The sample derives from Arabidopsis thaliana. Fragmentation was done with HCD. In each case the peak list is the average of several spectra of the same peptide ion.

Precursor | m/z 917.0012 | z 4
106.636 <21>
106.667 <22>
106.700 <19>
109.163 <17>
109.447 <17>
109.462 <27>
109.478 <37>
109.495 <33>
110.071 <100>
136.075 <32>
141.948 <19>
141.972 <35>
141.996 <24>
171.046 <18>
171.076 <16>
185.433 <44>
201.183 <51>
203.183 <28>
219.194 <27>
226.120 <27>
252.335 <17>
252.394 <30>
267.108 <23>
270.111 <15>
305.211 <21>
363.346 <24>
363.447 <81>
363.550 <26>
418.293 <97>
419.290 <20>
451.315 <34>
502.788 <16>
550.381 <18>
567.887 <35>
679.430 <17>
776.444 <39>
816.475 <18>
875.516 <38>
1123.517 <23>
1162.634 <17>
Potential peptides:
#1 (itraq8)-IGTAEVESALVLHPQC(cam)AEAAVVGIEHEVK(itraq8) - 0.90
Modifications: an iTRAQ 8-plex tag on the N-terminus, carbamidomethylation on C16 and an iTRAQ 8-plex tag on K29; Backbone bonds with an ion: 8 of 28; Source protein: Acetyl-coenzyme A synthetase, chloroplastic/glyoxysomal (ACS, B9DGD6)
Ion assignments:
451.315 y1
550.381 y2
679.430 y3
816.475 y4
418.293 b1
776.444 b5
875.516 b6
1162.634 b9
110.071 immonium H
305.211 tag ion
419.290 b1 13C